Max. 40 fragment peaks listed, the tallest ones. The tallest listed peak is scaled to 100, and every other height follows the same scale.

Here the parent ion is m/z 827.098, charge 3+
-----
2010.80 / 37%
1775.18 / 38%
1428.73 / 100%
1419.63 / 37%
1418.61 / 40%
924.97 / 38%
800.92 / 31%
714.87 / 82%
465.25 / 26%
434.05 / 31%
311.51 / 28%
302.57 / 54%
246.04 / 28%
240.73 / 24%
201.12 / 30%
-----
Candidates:
#1 ISSETIFTTAPDTDSAGLVGVNRK, probability 60%
Measured neutral mass: 2478.272 Da
Interpreted peaks: 1428.73 (y(14)), 714.87 (y(14)²⁺), 924.97 (y(18)²⁺), 800.92 (y(16)²⁺), 201.12 (b(2))

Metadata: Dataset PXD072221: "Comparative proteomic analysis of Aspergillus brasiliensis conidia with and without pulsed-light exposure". The origin of the sample is Aspergillus brasiliensis CBS 101740. Recorded for this sample: strain: CBS 101740; material: conidia; treatment: pulsed light; dose: 1.24 J/cm2. Digestion: trypsin. Acquisition was done on Q Exactive HF.